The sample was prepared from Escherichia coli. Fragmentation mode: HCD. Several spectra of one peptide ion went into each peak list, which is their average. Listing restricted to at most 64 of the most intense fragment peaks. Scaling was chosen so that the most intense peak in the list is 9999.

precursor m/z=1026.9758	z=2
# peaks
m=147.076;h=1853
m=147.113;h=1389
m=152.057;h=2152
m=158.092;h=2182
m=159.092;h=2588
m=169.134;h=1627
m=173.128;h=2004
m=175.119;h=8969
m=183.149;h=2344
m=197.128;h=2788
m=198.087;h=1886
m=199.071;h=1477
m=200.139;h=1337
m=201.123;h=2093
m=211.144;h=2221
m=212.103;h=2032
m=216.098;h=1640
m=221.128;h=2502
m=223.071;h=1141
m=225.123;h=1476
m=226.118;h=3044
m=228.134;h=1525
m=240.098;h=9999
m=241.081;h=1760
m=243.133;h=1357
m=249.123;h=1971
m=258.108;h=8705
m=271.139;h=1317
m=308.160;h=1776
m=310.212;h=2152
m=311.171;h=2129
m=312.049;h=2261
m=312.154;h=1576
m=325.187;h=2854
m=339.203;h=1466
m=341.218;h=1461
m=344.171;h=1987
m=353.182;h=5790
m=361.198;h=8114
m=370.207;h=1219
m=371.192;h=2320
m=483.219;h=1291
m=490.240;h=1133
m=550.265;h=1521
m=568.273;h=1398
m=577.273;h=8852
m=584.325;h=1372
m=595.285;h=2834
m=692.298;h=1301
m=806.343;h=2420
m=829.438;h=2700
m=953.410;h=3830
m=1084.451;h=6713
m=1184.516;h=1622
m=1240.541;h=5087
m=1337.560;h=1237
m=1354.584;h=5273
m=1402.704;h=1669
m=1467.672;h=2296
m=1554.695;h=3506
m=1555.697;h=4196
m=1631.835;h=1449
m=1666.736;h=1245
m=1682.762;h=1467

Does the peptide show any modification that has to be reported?
Nope.

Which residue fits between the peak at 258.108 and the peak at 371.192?
gap=113.084; residue=leucine or isoleucine (L/I); residue mass=113.084

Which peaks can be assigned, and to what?
175.119 = y1, 361.198 = y2, 490.240 = y3, 577.273 = y4, 692.298 = y5, 806.343 = y6, 953.410 = y7, 1084.451 = y8, 1240.541 = y10, 1354.584 = y11, 1467.672 = y12, 1554.695 = y13, 1682.762 = y14, 258.108 = b2, 371.192 = b3, 158.092 = y1-NH3, 344.171 = y2-NH3, 1337.560 = y11-NH3, 240.098 = b2-H2O, 241.081 = b2-NH3, 353.182 = b3-H2O, 568.273 = b5-H2O, 173.128 = internal SL-CO, 198.087 = internal QS-H2O, 200.139 = internal LN-CO, 201.123 = internal SL, 216.098 = internal QS, 228.134 = internal LN, 271.139 = internal NGV, 370.207 = internal QLQ, 159.092 = immonium W, 1555.697 = y13 M+1

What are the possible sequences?
EQLQSLNGVMFNDSEWR
Probability: 99%

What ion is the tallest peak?
The peak at m/z 240.098 is assigned to b2-H2O, which represents the first 2 residues (EQ), charge 1+ after loss of water.